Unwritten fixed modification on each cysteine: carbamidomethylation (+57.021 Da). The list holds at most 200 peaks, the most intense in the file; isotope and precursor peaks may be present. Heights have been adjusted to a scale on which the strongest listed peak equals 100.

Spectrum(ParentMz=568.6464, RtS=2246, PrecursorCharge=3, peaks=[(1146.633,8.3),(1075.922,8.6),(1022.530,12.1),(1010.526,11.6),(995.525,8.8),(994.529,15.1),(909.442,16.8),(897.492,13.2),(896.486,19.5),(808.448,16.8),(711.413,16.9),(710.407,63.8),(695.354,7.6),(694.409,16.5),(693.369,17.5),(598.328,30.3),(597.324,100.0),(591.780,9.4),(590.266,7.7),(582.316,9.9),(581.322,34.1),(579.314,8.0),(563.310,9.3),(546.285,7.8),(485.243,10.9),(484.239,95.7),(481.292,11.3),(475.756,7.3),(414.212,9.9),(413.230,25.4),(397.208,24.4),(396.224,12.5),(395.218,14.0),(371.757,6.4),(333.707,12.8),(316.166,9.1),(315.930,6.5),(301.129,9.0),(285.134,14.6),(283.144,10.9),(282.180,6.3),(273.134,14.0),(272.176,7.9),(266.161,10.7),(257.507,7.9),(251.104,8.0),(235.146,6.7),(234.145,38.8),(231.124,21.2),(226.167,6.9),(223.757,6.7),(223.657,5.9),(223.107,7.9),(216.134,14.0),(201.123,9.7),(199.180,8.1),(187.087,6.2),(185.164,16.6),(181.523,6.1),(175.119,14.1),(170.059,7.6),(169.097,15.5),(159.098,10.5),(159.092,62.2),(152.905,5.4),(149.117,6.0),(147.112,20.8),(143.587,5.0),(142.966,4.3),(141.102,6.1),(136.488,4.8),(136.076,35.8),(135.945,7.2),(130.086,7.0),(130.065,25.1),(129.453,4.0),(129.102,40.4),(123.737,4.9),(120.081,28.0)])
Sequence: KHFPAINWLISYSK
Confidence: 0.99
Next best: n/a
Modified residues: none
Formula: C83H122N20O19
Intensity explained: 72%
Cleavages seen: 11 of 13
Measured neutral mass: 1702.917 Da
Residues the ladder does not order: K1-H2, P4-A5
Assigned peaks:
* 597.324 = y5
* 484.239 = y4
* 710.407 = y6
* 159.092 = imm. W
* 129.102 = y1-H2O
* 234.145 = y2
* 136.076 = imm. Y
* 581.322 = b5
* 598.328 = y5 13C
* 120.081 = imm. F
* 413.230 = b3
* 397.208 = y3
* 147.112 = y1
* 896.486 = y7
* 711.413 = y6 13C
* 808.448 = b7
* 694.409 = b6
* 169.097 = internal PA
* 994.529 = b8
* 285.134 = internal HF
* 216.134 = y2-H2O
* 273.134 = internal NW-CO
* 395.218 = b3-H2O
* 897.492 = y7 13C
* 396.224 = internal PAIN
* 1010.526 = y8
* 485.243 = y4 13C
* 266.161 = b2
* 414.212 = internal INW
* 201.123 = internal IS
* 563.310 = b5-H2O
* 316.166 = internal FPA
* 301.129 = internal NW
* 995.525 = b8 13C
* 579.314 = y5-H2O
* 251.104 = internal SY
* 223.107 = internal SY-CO
* 130.086 = y1-NH3
* 235.146 = y2 13C
* 282.180 = internal PAI
* 141.102 = internal PA-CO

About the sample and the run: Proteolysis: trypsin. Instrument of acquisition: Orbitrap Fusion.